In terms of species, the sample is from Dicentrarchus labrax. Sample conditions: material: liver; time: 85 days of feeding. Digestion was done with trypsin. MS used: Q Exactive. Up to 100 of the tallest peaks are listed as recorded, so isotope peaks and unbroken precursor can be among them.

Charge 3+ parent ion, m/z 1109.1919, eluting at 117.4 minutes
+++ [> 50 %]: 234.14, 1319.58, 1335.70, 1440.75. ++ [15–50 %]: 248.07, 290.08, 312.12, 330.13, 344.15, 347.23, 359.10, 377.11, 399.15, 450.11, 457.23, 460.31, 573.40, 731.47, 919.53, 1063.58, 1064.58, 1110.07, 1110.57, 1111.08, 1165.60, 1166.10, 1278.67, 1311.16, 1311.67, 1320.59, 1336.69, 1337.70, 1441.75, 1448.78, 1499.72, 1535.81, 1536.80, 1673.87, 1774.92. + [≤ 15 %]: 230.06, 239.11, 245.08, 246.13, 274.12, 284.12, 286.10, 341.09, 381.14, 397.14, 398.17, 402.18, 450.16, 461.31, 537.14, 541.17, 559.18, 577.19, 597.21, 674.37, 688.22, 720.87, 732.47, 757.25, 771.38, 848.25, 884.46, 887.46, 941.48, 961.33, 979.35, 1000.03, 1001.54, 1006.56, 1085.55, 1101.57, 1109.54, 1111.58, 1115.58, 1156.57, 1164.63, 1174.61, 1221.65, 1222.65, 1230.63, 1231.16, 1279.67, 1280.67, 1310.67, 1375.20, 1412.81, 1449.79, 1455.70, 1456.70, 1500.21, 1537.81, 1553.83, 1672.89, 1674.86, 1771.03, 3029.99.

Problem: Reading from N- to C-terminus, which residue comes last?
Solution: Residue: lysine (K).

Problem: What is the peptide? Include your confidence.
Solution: EAESC[Carbamidomethyl]EC[Carbamidomethyl]LQGFQLTHSLGGGTGSGMGTLLISK, 99%

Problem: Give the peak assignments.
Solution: 230.06 SC[Carbamidomethyl]-H2O internal, 234.14 y2, 239.11 TH internal, 246.13 C[Carbamidomethyl]L-CO internal, 248.07 SC[Carbamidomethyl] internal, 274.12 C[Carbamidomethyl]L internal, 290.08 C[Carbamidomethyl]E internal, 312.12 b3-H2O, 330.13 b3, 347.23 y3, 359.10 ESC[Carbamidomethyl]-H2O internal, 377.11 ESC[Carbamidomethyl] internal, 399.15 b4-H2O, 402.18 C[Carbamidomethyl]LQ internal, 450.11 C[Carbamidomethyl]EC[Carbamidomethyl] internal, 460.31 y4, 461.31 y4 iso1, 537.14 SC[Carbamidomethyl]EC[Carbamidomethyl] internal, 559.18 b5-H2O, 573.40 y5, 577.19 b5, 688.22 b6-H2O, 731.47 y7, 732.47 y7 iso1, 848.25 b7-H2O, 887.46 y19^2, 919.53 y9, 961.33 b8-H2O, 979.35 b8, 1006.56 y10, 1063.58 y11, 1064.58 y11 iso1, 1101.57 y23-NH3^2, 1164.63 y12, 1165.60 y24-NH3^2, 1166.10 y24-NH3^2 iso1, 1221.65 y13, 1222.65 y13 iso1, 1278.67 y14, 1279.67 y14 iso1, 1280.67 y14 iso2, 1310.67 y26^2, 1311.16 y26^2 iso1, 1311.67 y26^2 iso2, 1335.70 y15, 1336.69 y15 iso1, 1337.70 y15 iso2, 1375.20 y27^2, 1448.78 y16, 1449.79 y16 iso1, 1535.81 y17

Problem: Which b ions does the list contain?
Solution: b3, b5 and b8.